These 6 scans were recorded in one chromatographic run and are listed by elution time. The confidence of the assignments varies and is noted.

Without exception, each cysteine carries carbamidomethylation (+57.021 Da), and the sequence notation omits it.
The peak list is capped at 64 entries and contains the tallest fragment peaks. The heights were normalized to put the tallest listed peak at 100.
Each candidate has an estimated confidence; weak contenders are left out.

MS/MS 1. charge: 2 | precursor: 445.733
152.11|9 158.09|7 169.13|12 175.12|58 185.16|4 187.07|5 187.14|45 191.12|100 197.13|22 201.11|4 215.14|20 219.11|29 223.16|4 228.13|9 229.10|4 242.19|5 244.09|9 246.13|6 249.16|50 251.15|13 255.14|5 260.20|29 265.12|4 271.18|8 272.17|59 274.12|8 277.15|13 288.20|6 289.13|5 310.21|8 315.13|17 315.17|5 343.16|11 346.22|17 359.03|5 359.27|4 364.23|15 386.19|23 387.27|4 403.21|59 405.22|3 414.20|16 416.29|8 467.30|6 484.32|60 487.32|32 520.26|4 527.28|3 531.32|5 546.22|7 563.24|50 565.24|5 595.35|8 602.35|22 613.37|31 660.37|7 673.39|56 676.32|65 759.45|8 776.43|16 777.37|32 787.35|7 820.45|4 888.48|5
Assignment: LTLCPMR
Probability correct: 0.99
Chemical formula: C37H67N11O10S2
Bond coverage: 5 of 6
Peak identities: 175.12 y1 | 403.21 y3 | 563.24 y4 | 676.32 y5 | 777.37 y6 | 215.14 b2 | 158.09 y1-NH3 | 289.13 y2-NH3 | 386.19 y3-NH3 | 546.22 y4-NH3 | 197.13 b2-H2O | 310.21 b3-H2O | 187.14 a2
Likely co-fragmented peptide: AFADAGVLK, charge 2, m/z 446.25; its peaks: 219.11 b2 | 260.20 y2 | 359.27 y3 | 416.29 y4 | 487.32 y5 | 602.35 y6 | 673.39 y7 | 820.45 y8

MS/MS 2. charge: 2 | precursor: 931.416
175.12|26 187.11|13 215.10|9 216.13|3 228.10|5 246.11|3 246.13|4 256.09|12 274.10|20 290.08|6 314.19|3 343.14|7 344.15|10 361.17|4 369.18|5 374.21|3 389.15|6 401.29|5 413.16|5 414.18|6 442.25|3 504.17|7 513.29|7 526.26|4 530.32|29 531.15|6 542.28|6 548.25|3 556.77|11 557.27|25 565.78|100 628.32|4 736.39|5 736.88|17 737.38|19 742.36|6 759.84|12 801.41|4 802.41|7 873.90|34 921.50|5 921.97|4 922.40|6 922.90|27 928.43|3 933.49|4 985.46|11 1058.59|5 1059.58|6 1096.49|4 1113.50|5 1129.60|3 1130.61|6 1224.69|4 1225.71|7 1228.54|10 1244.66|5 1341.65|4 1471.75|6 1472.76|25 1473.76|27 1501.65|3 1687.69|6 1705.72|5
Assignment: DVECLDQGWNDAQRR
Probability correct: 0.99
Chemical formula: C75H116N26O28S
Bond coverage: 7 of 14
Peak identities: 175.12 y1 | 530.32 y4 | 565.78 y9^2+ | 759.84 y12^2+ | 873.90 y14^2+ | 215.10 b2 | 344.15 b3 | 504.17 b4 | 314.19 y2-NH3 | 442.25 y3-NH3 | 513.29 y4-NH3 | 628.32 y5-NH3 | 742.36 y6-NH3 | 928.43 y7-NH3 | 985.46 y8-NH3 | 556.77 y9-H2O^2+ | 557.27 y9-NH3^2+ | 1228.54 y10-NH3 | 1501.65 y12-NH3 | 187.11 a2 | 922.90 parent-NH3^2+ | 290.08 int(EC) | 389.15 int(VEC)

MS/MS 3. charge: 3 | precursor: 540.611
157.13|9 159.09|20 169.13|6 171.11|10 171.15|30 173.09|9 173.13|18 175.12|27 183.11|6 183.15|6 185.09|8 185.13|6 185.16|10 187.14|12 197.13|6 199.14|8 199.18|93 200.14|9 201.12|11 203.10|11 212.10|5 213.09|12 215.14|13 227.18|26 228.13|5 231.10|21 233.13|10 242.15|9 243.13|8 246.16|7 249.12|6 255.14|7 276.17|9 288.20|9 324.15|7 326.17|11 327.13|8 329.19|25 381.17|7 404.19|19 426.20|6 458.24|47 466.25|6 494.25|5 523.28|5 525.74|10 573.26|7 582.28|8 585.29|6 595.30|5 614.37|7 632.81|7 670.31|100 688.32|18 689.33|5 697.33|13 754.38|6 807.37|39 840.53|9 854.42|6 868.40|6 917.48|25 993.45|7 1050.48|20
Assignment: LIETLGWHPDEGPR
Probability correct: 0.99
Chemical formula: C73H110N20O22
Bond coverage: 11 of 13
Peak identities: 175.12 y1 | 329.19 y3 | 458.24 y4 | 573.26 y5 | 670.31 y6 | 807.37 y7 | 404.19 y7^2+ | 993.45 y8 | 1050.48 y9 | 525.74 y9^2+ | 582.28 y10^2+ | 632.81 y11^2+ | 697.33 y12^2+ | 227.18 b2 | 255.14 y2-NH3 | 688.32 y12-H2O^2+ | 199.18 a2 | 171.11 int(LG) | 185.09 int(PD-CO) | 187.14 int(TL-CO) | 197.13 int(TL-H2O) | 203.10 int(ET-CO) | 213.09 int(PD) | 215.14 int(TL) | 231.10 int(ET) | 243.13 int(IE) | 324.15 int(WH) | 381.17 int(GWH) | 494.25 int(LGWH) | 159.09 W immonium

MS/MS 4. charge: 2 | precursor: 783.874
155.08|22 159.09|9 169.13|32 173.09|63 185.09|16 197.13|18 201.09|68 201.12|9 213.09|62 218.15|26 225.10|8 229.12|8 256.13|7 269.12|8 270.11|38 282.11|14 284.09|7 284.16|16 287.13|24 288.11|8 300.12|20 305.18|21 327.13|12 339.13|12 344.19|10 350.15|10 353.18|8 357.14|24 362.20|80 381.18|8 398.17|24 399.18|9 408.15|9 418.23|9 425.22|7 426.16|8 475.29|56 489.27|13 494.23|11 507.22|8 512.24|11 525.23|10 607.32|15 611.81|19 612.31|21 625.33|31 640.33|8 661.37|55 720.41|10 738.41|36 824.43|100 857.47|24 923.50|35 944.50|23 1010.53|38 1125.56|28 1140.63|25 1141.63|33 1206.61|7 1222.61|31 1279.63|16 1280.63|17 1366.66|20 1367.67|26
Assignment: AESGPDSVYWLGSAK
Probability correct: 0.99
Chemical formula: C70H103N17O24
Bond coverage: 12 of 14
Peak identities: 218.15 y2 | 305.18 y3 | 362.20 y4 | 475.29 y5 | 661.37 y6 | 824.43 y7 | 923.50 y8 | 1010.53 y9 | 1125.56 y10 | 1222.61 y11 | 611.81 y11^2+ | 1279.63 y12 | 1366.66 y13 | 201.09 b2 | 201.12 y2-NH3 | 344.19 y4-H2O | 270.11 b3-H2O | 327.13 b4-H2O | 173.09 a2 | 155.08 int(GP) | 185.09 int(PD-CO) | 213.09 int(PD) | 282.11 int(PDS-H2O) | 300.12 int(PDS) | 357.14 int(SGPD) | 159.09 W immonium | 612.31 y11^2+ M+1 | 1280.63 y12 M+1 | 1367.67 y13 M+1
Likely co-fragmented peptide: ISHSSLLPDGQAPVSPSAIAAEAK, charge 3, m/z 782.75; its peaks: 418.23 y4 | 425.22 b4 | 489.27 y5 | 512.24 b5 | 625.33 b6 | 738.41 b7 | 857.47 y9 | 944.50 y10 | 1140.63 y12 | 1206.61 b12

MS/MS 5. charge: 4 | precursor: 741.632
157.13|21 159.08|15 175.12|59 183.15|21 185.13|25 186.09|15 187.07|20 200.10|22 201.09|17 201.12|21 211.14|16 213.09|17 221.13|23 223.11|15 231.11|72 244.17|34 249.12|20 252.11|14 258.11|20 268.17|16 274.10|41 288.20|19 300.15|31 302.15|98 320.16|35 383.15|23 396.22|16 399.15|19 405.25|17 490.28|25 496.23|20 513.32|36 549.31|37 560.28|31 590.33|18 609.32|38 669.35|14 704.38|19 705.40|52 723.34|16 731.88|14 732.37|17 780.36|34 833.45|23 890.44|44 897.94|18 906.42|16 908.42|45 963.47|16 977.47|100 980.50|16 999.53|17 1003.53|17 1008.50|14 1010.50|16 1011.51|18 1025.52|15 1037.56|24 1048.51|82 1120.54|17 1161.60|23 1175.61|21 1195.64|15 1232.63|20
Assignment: LFLNDVEGAPLGQFSTVDQTLQTEGKR
Probability correct: 0.60
Runners-up: none of these, probability 0.40
Peak identities: 175.12 y1 | 590.33 y5 | 1175.61 y10 | 731.88 y13^2+
Likely co-fragmented peptide: NHMIIMPDADMDQAADALVGAGYGAAGER, charge 4, m/z 740.84; its peaks: 252.11 b2 | 383.15 b3 | 560.28 y6 | 609.32 b5 | 723.34 y7 | 780.36 y8 | 908.42 y10

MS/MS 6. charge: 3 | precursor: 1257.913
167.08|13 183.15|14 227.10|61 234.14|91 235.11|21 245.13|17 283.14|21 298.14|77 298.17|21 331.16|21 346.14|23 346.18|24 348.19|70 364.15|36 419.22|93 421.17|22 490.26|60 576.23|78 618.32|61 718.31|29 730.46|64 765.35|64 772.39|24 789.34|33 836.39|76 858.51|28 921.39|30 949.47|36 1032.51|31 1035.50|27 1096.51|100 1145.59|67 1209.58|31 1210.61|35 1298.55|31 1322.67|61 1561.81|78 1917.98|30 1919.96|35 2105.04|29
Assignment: FSEMVGGAFDSTSPFTPEAYDAAALIM(ox)LAM(ox)QAANSK
Probability correct: 0.90
Chemical formula: C165H251N39O56S3
Bond coverage: 13 of 35
Peak identities: 234.14 y2 | 348.19 y3 | 419.22 y4 | 490.26 y5 | 618.32 y6 | 765.35 y7 | 836.39 y8 | 949.47 y9 | 1096.51 y10 | 1209.58 y11 | 1322.67 y12 | 235.11 b2 | 364.15 b3 | 331.16 y3-NH3 | 772.39 y8-CH4SO | 1032.51 y10-CH4SO | 1145.59 y11-CH4SO | 346.14 b3-H2O | 227.10 int(PE) | 245.13 int(PF) | 298.14 int(PEA) | 346.18 int(PFT)
Likely co-fragmented peptide: IPSLSVGEAVMQMELAGAPVLVFR, charge 2, m/z 1257.68; its peaks: 298.17 b3 | 730.46 y6 | 858.51 y8 | 1561.81 y14 | 1917.98 y18

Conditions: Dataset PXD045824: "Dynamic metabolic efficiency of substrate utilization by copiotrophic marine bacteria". Species listed for the study: Alteromonas macleodii and Ruegeria pomeroyi DSS-3. The protein sample was treated with trypsin for digestion. The mass spectrometer was Orbitrap Fusion.